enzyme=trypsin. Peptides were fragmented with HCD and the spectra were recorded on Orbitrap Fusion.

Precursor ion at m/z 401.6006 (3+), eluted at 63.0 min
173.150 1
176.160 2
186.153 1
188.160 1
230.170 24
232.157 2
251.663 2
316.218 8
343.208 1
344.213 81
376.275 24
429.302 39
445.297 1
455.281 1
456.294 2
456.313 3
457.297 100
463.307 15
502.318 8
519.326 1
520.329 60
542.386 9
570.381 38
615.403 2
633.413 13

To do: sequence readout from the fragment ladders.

A neutral mass of 1201.780 Da follows from the precursor at m/z 401.6006 with charge 3+.

Start at 19.018 (water plus a proton) and follow the y series from the C-terminus:
y1 376.275: +357.257 = K(+229.16)
y2 463.307: +87.032 = S
y3 520.329: +57.022 = G
y4 633.413: +113.084 = L/I
MH+ - last y ion: 569.37 = a stretch that the mass alone does not identify

b-ion ladder, read starting at the N-terminus, from a single proton (1.007):
b1 344.213: +343.206 = N with the terminal +229.16
b2 457.297: +113.084 = L/I
b3 570.381: +113.084 = L/I

The peptide assignment is [TMT6plex]-NLLIGSK[TMT6plex], for which the calculated mass is 1201.780 Da. The steps do not tell L from I, so the letters chosen there are not shown by the ladders.

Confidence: 98%
Ion assignments:
m/z 230.170: tag ion
m/z 232.157: y2++
m/z 251.663: y3-H2O++
m/z 316.218: a1
m/z 344.213: b1
m/z 376.275: y1
m/z 429.302: a2
m/z 445.297: y2-H2O
m/z 457.297: b2
m/z 463.307: y2
m/z 502.318: y3-H2O
m/z 520.329: y3
m/z 542.386: a3
m/z 570.381: b3
m/z 615.403: y4-H2O
m/z 633.413: y4